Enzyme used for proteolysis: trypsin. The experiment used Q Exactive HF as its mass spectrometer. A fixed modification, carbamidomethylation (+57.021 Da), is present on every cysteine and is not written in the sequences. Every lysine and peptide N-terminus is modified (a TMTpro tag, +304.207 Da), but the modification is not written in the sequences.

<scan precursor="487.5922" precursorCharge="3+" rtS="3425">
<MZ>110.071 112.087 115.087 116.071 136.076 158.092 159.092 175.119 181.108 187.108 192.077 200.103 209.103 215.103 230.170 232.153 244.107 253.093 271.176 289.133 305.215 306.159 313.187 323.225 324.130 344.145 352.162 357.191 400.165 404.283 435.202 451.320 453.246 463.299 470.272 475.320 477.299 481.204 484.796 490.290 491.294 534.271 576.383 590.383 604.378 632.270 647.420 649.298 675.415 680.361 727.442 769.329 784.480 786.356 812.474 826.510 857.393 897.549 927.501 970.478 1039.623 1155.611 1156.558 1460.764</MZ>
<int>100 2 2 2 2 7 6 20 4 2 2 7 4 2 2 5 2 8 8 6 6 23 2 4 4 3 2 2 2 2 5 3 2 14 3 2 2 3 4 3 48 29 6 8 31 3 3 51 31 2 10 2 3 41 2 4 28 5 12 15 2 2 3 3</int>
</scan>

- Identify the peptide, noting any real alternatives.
  WIAHDVEMR (99%)

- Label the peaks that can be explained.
  - imm(H), 110.071
- imm(R-NH3), 112.087
- y1-NH3, 158.092
- imm(W), 159.092
- y1, 175.119
- internal AH-CO, 181.108
- internal DV-CO, 187.108
- internal AH, 209.103
- internal DV, 215.103
- internal HD, 253.093
- y2-NH3, 289.133
- tag ion, 305.215
- y2, 306.159
- internal AHD, 324.130
- internal DVE, 344.145
- internal HDV, 352.162
- y3, 435.202
- a1, 463.299
- internal HDVE, 481.204
- b1, 491.294
- y4, 534.271
- a2, 576.383
- b2, 604.378
- y5-NH3, 632.270
- a3, 647.420
- y5, 649.298
- b3, 675.415
- y6-NH3, 769.329
- a4, 784.480
- y6, 786.356
- b4, 812.474
- y7, 857.393
- b5, 927.501
- y8, 970.478
- b7, 1155.611
- prec, 1460.764

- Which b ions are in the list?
  b1, b2, b3, b4, b5 and b7.